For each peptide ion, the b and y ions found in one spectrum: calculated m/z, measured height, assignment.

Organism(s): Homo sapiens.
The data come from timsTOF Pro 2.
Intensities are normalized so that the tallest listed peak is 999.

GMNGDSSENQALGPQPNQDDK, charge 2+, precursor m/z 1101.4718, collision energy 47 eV
377.1667	607	y3
562.1926	519	b6
716.3210	671	y6
892.3101	999	b9
941.4323	411	y8
998.4537	646	y9
1020.3687	401	b10
1091.4059	122	b11
1111.5378	294	y10
1182.5750	211	y11

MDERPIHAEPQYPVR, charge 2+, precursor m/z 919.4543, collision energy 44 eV
376.1173	810	b3
532.2184	925	b4
759.4148	999	y6
888.4574	862	y7
1079.4939	421	b9

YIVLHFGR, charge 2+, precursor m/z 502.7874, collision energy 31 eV
277.1547	388	b2
376.2231	113	b3
379.2088	438	y3
516.2678	477	y4
626.3661	332	b5
629.3518	512	y5
728.4202	999	y6
841.5043	138	y7

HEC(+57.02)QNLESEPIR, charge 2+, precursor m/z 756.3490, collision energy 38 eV
385.2558	699	y3
555.1980	808	b4
601.3304	627	y5
669.2409	527	b5
782.3250	672	b6
843.4570	409	y7
957.5000	854	y8
1085.5586	563	y9
1224.4950	654	b10
1245.5892	999	y10
1374.6318	400	y11

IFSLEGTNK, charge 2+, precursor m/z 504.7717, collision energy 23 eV
261.1557	47	y2
261.1598	110	b2
661.3515	202	y6
748.3835	999	y7
748.3876	383	b7
895.4520	172	y8